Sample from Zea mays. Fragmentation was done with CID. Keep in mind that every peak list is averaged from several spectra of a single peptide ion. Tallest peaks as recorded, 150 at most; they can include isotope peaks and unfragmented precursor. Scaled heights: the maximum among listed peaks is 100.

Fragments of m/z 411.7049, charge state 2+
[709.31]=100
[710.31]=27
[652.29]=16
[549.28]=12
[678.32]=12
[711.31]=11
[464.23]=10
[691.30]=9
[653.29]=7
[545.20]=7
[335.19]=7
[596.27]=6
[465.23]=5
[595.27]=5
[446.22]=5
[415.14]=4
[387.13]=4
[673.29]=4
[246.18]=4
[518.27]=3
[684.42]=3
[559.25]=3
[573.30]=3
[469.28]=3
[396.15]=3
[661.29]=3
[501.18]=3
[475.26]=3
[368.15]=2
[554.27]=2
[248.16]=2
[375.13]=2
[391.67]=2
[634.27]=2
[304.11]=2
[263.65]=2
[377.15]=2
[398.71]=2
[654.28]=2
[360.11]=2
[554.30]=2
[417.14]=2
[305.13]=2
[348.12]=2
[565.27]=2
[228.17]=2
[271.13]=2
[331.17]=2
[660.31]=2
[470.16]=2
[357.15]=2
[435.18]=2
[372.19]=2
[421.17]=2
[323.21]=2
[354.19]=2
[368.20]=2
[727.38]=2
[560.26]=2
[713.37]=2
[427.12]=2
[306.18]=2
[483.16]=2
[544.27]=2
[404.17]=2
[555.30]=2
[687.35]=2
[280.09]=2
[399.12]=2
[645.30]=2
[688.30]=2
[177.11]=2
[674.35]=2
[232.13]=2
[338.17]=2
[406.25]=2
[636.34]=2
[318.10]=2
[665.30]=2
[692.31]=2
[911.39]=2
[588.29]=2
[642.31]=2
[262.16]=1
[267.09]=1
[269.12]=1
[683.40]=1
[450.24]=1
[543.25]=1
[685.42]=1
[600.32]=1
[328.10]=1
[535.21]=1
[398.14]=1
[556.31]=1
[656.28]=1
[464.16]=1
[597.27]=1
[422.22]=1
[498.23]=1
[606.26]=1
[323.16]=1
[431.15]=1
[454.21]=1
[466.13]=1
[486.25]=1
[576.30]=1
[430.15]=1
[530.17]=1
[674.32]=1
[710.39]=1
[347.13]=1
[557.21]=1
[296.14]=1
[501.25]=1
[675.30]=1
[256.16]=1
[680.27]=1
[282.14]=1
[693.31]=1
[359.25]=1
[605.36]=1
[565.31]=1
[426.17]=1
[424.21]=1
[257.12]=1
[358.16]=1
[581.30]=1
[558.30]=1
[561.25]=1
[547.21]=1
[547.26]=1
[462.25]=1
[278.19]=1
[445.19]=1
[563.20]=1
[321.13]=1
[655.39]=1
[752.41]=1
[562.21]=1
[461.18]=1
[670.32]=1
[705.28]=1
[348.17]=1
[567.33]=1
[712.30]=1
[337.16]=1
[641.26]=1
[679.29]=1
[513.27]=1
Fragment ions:
ion	m/z
y2	248.16
int GME	318.10
y3	335.19
int MES	348.12
int GGME	375.13
y4-H2O	446.22
y4	464.23
y4 isotope	465.23
y5	595.27
y6	652.29
y6 isotope	653.29
y6 2nd isotope	654.28
y7-H2O	691.30
y7-H2O isotope	692.31
y7-H2O 2nd isotope	693.31
y7	709.31
y7 isotope	710.31
y7 2nd isotope	711.31
y7 3rd isotope	712.30
Proposed peptides:
1) LGGMESTK (confident, 99%)
Molecular formula: C33H59N9O13S
Monoisotopic mass: 821.3953 Da
Explained intensity: 47%